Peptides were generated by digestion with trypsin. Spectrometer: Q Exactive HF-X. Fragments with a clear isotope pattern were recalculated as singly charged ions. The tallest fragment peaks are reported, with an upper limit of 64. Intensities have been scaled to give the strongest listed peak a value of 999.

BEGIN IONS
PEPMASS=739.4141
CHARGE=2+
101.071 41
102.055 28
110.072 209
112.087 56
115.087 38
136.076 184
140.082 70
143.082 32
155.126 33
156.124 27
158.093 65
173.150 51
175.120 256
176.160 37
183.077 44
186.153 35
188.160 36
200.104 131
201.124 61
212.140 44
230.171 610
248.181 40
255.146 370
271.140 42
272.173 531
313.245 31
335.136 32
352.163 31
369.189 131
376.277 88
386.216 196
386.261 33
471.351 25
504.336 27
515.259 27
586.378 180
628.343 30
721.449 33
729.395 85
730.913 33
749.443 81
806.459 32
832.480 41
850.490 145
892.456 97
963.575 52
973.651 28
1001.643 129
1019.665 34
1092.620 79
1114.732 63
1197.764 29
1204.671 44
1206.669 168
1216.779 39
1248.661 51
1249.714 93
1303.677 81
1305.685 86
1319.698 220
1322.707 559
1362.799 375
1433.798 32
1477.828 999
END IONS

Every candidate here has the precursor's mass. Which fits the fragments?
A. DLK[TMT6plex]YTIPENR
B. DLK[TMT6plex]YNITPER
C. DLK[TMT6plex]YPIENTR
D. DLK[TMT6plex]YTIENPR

Pick D, DLK[TMT6plex]YTIENPR. b and y ions that find a matching peak: 11 for A, 7 for B, 7 for C and 15 for D.

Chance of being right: 99%
Fragment annotation:
175.120: y_1
272.173: y_2
386.216: y_3
515.259: y_4
628.343: y_5
729.395: y_6
892.456: y_7
1249.714: y_8
1362.799: y_9
586.378: b_3
749.443: b_4
850.490: b_5
963.575: b_6
1092.620: b_7
1206.669: b_8
158.093: y_1-NH3
255.146: y_2-NH3
369.189: y_3-NH3
832.480: b_5-H2O
201.124: a_2
721.449: a_4
1477.828: precursor
471.351: internal-LK[TMT6plex]
102.055: imm E
112.087: imm R-NH3
136.076: imm Y
230.171: tag ion